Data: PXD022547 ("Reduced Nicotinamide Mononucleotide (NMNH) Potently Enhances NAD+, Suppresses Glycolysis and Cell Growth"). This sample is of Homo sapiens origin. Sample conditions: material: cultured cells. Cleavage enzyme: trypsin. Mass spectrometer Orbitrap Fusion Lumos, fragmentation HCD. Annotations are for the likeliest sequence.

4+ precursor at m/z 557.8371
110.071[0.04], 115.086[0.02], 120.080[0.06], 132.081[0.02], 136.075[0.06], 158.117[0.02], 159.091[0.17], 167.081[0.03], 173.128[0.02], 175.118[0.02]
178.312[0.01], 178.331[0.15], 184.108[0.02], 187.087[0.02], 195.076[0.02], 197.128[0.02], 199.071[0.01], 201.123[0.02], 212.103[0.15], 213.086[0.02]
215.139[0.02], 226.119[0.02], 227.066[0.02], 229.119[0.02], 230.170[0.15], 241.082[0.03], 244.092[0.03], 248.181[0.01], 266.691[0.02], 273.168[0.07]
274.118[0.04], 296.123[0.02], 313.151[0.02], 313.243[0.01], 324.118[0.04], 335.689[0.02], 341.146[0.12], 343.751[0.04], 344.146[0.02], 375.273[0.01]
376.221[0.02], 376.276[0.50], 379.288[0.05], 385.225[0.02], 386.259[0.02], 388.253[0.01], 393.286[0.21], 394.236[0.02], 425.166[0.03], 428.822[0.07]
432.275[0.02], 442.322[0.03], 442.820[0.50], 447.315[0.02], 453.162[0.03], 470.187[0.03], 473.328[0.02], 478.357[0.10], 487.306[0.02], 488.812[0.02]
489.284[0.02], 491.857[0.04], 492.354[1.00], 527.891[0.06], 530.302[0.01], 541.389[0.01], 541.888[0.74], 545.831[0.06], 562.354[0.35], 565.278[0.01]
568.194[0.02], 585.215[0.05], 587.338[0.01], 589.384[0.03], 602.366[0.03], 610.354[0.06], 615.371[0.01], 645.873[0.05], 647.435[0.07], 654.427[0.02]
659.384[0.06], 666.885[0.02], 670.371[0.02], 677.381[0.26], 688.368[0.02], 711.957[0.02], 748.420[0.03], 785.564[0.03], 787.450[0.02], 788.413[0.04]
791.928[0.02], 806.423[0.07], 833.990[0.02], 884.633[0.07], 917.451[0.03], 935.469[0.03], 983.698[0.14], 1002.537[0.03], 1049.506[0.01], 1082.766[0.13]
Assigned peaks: 376.276 = y1, 562.354 = y2, 677.381 = y3, 806.423 = y4, 935.469 = y5, 1049.506 = y6, 343.751 = b2 2+, 785.564 = b3, 393.286 = b3 2+, 884.633 = b4, 442.820 = b4 2+, 983.698 = b5, 492.354 = b5 2+, 1082.766 = b6, 541.888 = b6 2+, 647.435 = b8 2+, 711.957 = b9 2+, 833.990 = b11 2+, 273.168 = y2-NH3 2+, 788.413 = y4-H2O, 917.451 = y5-H2O, 184.108 = int PN-CO, 197.128 = int VP, 212.103 = int PN, 244.092 = int NE, 341.146 = int PNE, 470.187 = int PNEE, 585.215 = int PNEED, 159.091 = immonium W, 230.170 = cleaved tag
Putative peptide: [+229.1629]-K[+229.1629]VVVVVPNEEDWK[+229.1629]
P(correct): 0.99
Competing matches: none found
Mods: a TMT 6/10/11-plex tag on the N-terminus, a TMT 6/10/11-plex tag on K1 and a TMT 6/10/11-plex tag on K13; Chemical formula: C95[13C]12H173N20[15N]3O27; Calculated mass: 2227.3185 Da; Mass error: +0.4 ppm; Matched intensity: 72%; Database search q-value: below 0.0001; Protein: Heterogeneous nuclear ribonucleoprotein U-like protein 2 (HNRNPUL2, Q1KMD3); Residues: 558-570; Order taken from the database: K1-V2